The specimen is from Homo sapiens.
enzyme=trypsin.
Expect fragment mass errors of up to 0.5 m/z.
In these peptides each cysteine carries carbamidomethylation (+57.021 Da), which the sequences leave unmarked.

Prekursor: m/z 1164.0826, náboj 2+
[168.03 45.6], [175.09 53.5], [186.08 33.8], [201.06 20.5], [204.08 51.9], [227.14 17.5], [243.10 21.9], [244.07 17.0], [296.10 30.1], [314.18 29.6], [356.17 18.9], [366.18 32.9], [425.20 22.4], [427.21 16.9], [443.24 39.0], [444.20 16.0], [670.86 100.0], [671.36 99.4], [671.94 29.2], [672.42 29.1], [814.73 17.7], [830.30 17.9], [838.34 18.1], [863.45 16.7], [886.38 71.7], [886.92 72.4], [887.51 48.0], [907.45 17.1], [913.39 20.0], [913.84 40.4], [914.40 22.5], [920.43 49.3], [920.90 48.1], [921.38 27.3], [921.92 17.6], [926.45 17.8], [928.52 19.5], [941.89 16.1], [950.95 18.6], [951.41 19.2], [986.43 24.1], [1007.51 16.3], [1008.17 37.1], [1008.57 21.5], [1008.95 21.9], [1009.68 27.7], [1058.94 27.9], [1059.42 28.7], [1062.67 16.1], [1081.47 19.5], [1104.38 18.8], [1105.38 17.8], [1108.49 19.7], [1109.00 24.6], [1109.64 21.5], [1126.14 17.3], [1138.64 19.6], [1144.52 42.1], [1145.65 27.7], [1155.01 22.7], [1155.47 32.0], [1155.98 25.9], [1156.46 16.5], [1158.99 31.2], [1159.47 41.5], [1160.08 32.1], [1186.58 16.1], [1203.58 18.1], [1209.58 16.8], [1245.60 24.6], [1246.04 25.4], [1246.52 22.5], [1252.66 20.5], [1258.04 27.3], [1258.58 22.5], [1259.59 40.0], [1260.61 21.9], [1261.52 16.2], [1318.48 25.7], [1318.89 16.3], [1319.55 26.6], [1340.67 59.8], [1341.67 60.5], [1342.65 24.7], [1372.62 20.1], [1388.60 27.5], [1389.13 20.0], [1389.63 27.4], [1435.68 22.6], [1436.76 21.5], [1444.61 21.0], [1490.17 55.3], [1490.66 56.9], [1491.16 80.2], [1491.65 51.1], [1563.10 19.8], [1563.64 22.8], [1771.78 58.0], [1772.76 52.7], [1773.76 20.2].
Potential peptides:
1. ISILEPETGKDMSPYEAYKR, secure
PTMs: none | Mass error: -0.4 ppm | Intensity explained: 19% | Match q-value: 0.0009 | Stretches of unproven order: I1-S2, P6-T8, G9-K10, M12-S13, P14-K19
Fragment ions:
175.09  y1
201.06  b2
296.10  b3-H2O
314.18  b3
427.21  b4
886.38  y15²⁺
926.45  y7
950.95  y16²⁺
1007.51  y17²⁺
1144.52  y9
1145.65  y9 M+1
1155.47  prec-H2O²⁺
1259.59  y10
1260.61  y10 M+1
1444.61  y12
1771.78  y15
1772.76  y15 M+1